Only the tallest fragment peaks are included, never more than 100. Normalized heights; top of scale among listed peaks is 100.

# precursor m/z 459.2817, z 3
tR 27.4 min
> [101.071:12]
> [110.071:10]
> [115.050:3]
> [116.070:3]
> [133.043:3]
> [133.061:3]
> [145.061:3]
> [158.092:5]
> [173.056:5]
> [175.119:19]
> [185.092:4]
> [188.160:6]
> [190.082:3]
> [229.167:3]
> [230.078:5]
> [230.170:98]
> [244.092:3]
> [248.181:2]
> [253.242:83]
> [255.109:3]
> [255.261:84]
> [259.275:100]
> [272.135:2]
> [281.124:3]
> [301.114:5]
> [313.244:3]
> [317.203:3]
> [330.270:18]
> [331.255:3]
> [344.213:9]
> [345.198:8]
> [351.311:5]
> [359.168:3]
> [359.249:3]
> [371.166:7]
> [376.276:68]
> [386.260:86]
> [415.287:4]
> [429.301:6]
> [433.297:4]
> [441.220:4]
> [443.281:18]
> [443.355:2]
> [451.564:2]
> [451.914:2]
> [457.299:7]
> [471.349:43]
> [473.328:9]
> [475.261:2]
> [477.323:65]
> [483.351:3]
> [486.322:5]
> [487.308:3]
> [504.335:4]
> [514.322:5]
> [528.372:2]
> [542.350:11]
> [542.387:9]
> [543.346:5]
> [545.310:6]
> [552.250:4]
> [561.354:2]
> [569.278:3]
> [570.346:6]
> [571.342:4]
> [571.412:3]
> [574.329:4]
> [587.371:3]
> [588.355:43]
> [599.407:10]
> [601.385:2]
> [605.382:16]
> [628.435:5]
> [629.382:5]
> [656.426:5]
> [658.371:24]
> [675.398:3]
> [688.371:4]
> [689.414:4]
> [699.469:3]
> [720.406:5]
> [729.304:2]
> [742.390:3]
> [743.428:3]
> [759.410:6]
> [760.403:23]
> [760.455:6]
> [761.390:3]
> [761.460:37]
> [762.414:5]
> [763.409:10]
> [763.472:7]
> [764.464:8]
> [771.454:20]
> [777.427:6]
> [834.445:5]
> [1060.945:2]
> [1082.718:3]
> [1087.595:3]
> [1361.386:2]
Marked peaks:
- tag ion, 230.170
- y1, 376.276
- y2, 477.323
- b2, 471.349
- y3-NH3, 588.355
- y5-NH3, 760.403
- b6, 771.454
- y3, 605.382
- imm. Q, 101.071
- b4, 599.407
- b3, 542.387
- y5-H2O, 759.410
- y5, 777.427
- int(K(tmt)AGG), 543.346
- y4, 720.406
- b5, 656.426
- y6, 834.445
- int(K(tmt)AG), 486.322
- int(GDQ), 301.114
- int(GGD), 230.078
- a5, 628.435
- a4, 571.412
- y1-NH3, 359.249
- y3-H2O, 587.371
- a2, 443.355
Plausible peptides:
* IK(tmt)AGGDQTK(tmt) (99%)
Molecular formula: C54[13C]8H108N14[15N]2O18
Bonds covered: 7 of 8
From protein: Na(+)/H(+) exchange regulatory cofactor NHE-RF1 (MGAL_10B090183, A0A8B6EU84)
Location: 403-411
Taxon: Mytilus galloprovincialis
Order not shown by the fragments: I1-K2

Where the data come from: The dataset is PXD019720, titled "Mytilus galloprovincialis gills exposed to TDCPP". The sample was sourced from Mytilus galloprovincialis. Mediterranean mussels were exposed for 7 and 28 days to seawater (control), an acetone solvent control, or 10 µg/L of the flame retardant TDCPP, and their gill proteomes were compared. Gill protein pools from the six treatments were labelled with TMT 6-plex, with one pool per treatment in each of three multiplexed experiments. Each experiment was split into eight high-pH reversed-phase fractions. Conditions of this sample: run type: fraction series; material: gills; mixed conditions: control, solvent control (acetone) and TDCPP 10 µg/L at 7 and 28 days; extract: high pH reversed-phase peptide fraction; fraction: fraction 4. The protease here was trypsin. What were the spectra measured on? LTQ Orbitrap Elite.